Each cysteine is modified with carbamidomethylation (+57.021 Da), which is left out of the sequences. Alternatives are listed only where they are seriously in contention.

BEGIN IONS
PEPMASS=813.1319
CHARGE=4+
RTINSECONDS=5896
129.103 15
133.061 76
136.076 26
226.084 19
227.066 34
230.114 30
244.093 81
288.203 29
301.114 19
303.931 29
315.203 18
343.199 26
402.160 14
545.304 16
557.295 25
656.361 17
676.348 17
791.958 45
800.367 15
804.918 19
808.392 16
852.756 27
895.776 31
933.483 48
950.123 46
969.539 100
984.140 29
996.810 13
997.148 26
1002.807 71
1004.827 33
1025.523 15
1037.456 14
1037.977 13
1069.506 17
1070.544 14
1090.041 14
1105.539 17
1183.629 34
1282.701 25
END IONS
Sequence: DQGTYEDYVEGLRVFDKEGN(+0.98)GTVMGAEIR
Estimated probability: 85%
PTMs: deamidation on N20
Theoretical neutral mass: 3248.4932 Da
Precursor error: +1.6 ppm
Explained intensity: 45%
Bonds covered: 12 of 28
From protein: Myosin light polypeptide 6 (Myl6, Q60605)
Position in protein: 82-110
Observed mass: 3248.498 Da
Peaks accounted for: 288.20 y2, 545.30 y5, 676.35 y6, 933.48 y9, 1105.54 y11, 1025.52 y19^2, 1090.04 y20^2, 852.76 y23^3, 895.78 y24^3, 950.12 y25^3, 1002.81 y27^3, 244.09 b2, 301.11 b3, 402.16 b4, 226.08 b2-H2O, 227.07 b2-NH3, 136.08 Y immonium

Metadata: Material from Mus musculus was analysed. Sample conditions: genotype: wild type; health: healthy. Enzyme used for proteolysis: trypsin. The instrument in this experiment was Q Exactive HF-X; ions were fragmented by HCD.